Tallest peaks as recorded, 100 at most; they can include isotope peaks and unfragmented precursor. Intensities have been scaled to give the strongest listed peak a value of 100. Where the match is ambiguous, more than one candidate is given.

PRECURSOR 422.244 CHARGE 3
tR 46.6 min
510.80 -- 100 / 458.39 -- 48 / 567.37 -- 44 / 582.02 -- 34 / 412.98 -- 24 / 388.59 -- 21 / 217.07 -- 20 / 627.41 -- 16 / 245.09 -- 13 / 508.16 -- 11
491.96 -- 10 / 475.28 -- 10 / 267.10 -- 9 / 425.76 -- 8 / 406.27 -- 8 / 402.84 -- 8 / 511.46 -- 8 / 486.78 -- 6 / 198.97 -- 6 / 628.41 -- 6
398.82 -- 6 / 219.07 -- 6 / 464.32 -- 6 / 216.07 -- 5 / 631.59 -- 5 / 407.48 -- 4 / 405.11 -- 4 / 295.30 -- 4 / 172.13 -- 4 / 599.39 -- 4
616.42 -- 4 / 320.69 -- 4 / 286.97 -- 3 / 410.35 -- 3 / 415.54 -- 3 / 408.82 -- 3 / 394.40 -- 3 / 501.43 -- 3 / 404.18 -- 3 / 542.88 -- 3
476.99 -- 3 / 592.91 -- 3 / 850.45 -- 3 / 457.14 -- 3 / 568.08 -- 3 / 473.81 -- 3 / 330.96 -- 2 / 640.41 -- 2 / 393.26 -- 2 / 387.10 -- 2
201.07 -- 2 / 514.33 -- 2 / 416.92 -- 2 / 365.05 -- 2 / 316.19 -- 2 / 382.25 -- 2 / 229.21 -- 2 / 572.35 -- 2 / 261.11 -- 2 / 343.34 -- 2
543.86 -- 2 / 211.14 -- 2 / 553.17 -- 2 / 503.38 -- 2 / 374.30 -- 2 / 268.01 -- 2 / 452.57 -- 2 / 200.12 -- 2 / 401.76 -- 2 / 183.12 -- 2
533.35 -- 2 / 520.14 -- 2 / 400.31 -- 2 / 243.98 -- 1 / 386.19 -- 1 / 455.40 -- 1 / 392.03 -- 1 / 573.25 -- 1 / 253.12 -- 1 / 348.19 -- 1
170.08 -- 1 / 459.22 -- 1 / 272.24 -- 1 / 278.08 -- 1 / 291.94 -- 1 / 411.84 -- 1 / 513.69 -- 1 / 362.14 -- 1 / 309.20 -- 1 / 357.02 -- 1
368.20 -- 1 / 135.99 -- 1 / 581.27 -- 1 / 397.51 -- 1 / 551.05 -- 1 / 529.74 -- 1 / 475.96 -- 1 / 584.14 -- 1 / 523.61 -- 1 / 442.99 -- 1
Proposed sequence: MLAVPLHEIGGK
Estimated confidence: almost certain
Next best: nothing close
Intensity explained: 35%
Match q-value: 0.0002
Order taken from the database: P5-L6, H7-K12
Matched peaks:
640.41  y6
320.69  y6++
850.45  y8 +PL
425.76  y8++
475.28  y9++ +V
510.80  y10++ +A
567.37  y11++ +L
245.09  b2 +ML
316.19  b3 +A
217.07  a2

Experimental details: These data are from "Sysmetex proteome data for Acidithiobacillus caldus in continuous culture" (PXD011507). Species sampled: Acidithiobacillus caldus. The sample: strain: DSM 8584; genome: GCF_000175575.2; setting: axenic continuous culture, 38 °C; medium: Mackintosh basal salt medium with 5 mM potassium tetrathionate, pH 2.0. The enzyme used for digestion was trypsin. Spectra were recorded on LTQ Orbitrap Elite using CID fragmentation. The fragment scans are low resolution (about ±0.5 m/z).